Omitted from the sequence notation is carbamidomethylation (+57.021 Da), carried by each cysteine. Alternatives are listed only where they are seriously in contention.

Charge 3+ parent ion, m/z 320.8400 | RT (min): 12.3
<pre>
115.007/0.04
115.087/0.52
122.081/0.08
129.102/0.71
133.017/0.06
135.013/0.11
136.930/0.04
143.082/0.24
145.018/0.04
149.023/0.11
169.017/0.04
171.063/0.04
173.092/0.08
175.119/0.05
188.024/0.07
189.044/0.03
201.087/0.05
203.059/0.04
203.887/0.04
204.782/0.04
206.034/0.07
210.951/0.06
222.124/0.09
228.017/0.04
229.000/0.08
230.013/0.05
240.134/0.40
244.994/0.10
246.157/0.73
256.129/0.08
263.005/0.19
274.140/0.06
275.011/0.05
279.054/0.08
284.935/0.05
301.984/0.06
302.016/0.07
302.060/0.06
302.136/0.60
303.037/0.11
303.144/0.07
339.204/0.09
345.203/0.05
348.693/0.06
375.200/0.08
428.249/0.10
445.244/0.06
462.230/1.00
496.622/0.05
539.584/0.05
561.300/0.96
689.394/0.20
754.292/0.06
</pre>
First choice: AAEKVSEAR
Conf.: 99%
Elemental formula: C39H69N13O15; Matched intensity: 50%; Bond coverage: 8 of 8; From protein: V-type proton ATPase subunit G 1 (ATP6V1G1, O75348); Species: Homo sapiens
Ions assigned: a2 (115.087), b2 (143.082), internal-AE-28 (173.092), y1 (175.119), internal-AE (201.087), y2 (246.157), y6^2+ (345.203), y3 (375.200), internal-AEKV (428.249), y8^2+ (445.244), y4 (462.230), y5 (561.300), y6 (689.394)

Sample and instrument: The origin of the sample is Homo sapiens. enzyme=trypsin. Fragment ions were generated by HCD.